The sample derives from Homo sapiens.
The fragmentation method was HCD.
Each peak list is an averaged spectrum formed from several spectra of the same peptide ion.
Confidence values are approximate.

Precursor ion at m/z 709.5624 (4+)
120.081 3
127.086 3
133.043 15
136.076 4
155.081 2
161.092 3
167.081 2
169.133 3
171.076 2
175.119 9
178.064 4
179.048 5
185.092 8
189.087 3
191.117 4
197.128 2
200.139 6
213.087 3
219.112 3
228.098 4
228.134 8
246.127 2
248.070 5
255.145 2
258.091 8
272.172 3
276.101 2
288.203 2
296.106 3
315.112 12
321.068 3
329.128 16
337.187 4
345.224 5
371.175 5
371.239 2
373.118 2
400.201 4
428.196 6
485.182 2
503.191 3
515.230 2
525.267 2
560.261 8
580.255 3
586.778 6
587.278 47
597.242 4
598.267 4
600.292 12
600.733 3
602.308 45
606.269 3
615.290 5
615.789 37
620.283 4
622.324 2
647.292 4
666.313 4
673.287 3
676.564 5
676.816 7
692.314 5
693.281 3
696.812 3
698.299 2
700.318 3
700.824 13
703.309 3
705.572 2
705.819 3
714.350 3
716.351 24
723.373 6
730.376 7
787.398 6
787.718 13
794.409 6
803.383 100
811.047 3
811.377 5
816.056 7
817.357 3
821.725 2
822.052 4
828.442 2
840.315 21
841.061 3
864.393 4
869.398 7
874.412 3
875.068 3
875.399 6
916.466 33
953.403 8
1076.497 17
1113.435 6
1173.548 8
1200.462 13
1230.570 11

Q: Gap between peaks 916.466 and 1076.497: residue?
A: The peaks are 160.031 apart, matching cysteine (C) with carbamidomethylation with residue mass 160.031.

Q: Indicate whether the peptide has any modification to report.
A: Yes; carbamidomethylation on C5, carbamidomethylation on C11, carbamidomethylation on C18 and carbamidomethylation on C23.

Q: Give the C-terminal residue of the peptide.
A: R = arginine.

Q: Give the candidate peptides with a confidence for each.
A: PSNPC[Carbamidomethyl]ATTNAC[Carbamidomethyl]DKSTGPC[Carbamidomethyl]ISNPC[Carbamidomethyl]GLR (98%)

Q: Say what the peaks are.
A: 127.086 int GP-CO | 133.043 imm C(cam) | 155.081 int GP | 161.092 int ST-CO | 167.081 b2-H2O | 171.076 int ST-H2O | 175.119 y1 | 185.092 b2 | 189.087 int ST | 258.091 int PC[Carbamidomethyl] | 288.203 y2 | 315.112 int GPC[Carbamidomethyl] | 329.128 int PC[Carbamidomethyl]A | 345.224 y3 | 371.175 int PC[Carbamidomethyl]I | 428.196 int GPC[Carbamidomethyl]I | 587.278 y10++ | 602.308 y5 | 615.789 y11++ | 666.313 y12++ | 700.824 y13-H2O++ | 703.309 y19+++ | 716.351 y6 | 803.383 y7 | 916.466 y8 | 1076.497 y9 | 1173.548 y10 | 1230.570 y11